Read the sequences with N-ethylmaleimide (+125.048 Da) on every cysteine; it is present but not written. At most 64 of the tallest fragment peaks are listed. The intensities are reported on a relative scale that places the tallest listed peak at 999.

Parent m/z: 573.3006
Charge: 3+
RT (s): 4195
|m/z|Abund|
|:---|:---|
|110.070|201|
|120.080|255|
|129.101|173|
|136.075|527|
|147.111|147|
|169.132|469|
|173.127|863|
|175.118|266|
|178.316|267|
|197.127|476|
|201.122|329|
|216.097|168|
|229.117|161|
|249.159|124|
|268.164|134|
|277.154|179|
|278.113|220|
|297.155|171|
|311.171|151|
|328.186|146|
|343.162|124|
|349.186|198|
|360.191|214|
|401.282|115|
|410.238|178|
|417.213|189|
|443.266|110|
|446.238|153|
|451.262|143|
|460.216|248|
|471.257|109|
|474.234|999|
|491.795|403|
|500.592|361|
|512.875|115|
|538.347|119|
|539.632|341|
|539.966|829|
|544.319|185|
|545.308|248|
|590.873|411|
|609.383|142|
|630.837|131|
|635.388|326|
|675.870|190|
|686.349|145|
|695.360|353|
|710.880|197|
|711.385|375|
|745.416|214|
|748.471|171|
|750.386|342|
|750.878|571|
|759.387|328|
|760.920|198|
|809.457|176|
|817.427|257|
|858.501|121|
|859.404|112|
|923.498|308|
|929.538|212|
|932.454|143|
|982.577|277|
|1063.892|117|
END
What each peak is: 175.118 is y1 +R, 451.262 is y3 +YL, 635.388 is y5 +AL, 748.471 is y6 +I, 443.266 is y7++ +H, 982.577 is y8 +P, 491.795 is y8++, 630.837 is y10++ +DY, 695.360 is y11++ +E, 759.387 is y12++ +Q, 201.122 is b2 +SL, 686.349 is y11-H2O++, 750.386 is y12-H2O++, 750.878 is y12-NH3++, 311.171 is b3-H2O, 173.127 is a2, 110.070 is imm H, 136.075 is imm Y
Candidate: SLQEDYPHIALYLR
Match confidence: 99%
Modifications: none
Elemental formula: C79H120N20O23
Calculated monoisotopic mass: 1716.8835 Da
Error: -2.1 ppm
Backbone bonds with an ion: 9 of 13
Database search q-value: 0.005
Precursor neutral mass: 1716.880 Da
Cleavage: one end was not made by the enzyme

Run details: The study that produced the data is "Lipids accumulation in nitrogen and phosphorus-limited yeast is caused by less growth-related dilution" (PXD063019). Species listed for the study: Yarrowia lipolytica and Rhodotorula toruloides. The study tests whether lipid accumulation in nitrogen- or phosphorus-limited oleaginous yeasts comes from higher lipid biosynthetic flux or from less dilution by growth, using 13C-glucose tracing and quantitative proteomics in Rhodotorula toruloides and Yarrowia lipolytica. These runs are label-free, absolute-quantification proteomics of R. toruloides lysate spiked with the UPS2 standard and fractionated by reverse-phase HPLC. Conditions of this sample: strain: IFO0880; material: cells; method: label-free data-dependent acquisition, Orbitrap Fusion Lumos. Proteolysis was carried out with trypsin. Fragmented by HCD.